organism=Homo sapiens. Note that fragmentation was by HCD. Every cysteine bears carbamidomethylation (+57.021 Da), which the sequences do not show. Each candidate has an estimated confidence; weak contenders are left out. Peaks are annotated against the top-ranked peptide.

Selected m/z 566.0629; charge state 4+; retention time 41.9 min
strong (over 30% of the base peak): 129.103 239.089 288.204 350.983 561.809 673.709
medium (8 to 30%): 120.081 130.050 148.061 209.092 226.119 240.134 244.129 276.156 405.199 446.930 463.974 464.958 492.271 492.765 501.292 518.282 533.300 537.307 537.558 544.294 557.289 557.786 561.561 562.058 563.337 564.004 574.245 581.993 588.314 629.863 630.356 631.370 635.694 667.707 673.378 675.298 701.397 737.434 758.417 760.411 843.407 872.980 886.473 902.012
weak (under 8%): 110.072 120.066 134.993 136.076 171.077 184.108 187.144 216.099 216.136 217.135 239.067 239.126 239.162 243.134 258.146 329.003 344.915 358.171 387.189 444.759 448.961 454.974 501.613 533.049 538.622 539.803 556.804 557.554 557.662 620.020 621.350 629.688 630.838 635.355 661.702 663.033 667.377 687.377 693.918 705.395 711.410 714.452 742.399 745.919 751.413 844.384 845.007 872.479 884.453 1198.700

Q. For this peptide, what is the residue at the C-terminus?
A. E = glutamate.

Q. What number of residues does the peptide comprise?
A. Peptide length = 19 residues.

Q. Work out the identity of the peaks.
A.
ion	m/z
y1	148.061
y2	276.156
y3	405.199
y4	518.282
y5	631.370
y6	760.411
y7^2	444.759
y8^2	501.292
y10^2	629.863
y11^2	693.918
y12^2	737.434
y14^3	563.337
y15^2	902.012
y16^3	635.355
y17^3	673.378
y18^4	537.307
b2	244.129
b3	358.171
b5	574.245
b6	675.298
b12^2	687.377
b13^2	751.413
b14^3	544.294
b15^2	872.479
b15^3	581.993
b18^3	705.395
y1-18	130.050
y2-18	258.146
y3-18	387.189
y6-18	742.399
y9-18^2	556.804
y10-17^2	621.350
b2-18	226.119
b3-17^2	171.077
b10-18^2	557.289
b10-17^2	557.786
a2	216.136
parent-18^4	561.561
parent-17^4	561.809
y18^4 13C	537.558
parent-17^4 13C	562.058
y17^3 13C	673.709

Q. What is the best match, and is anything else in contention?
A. DKNTDTLSKKELKELLEKE - 0.99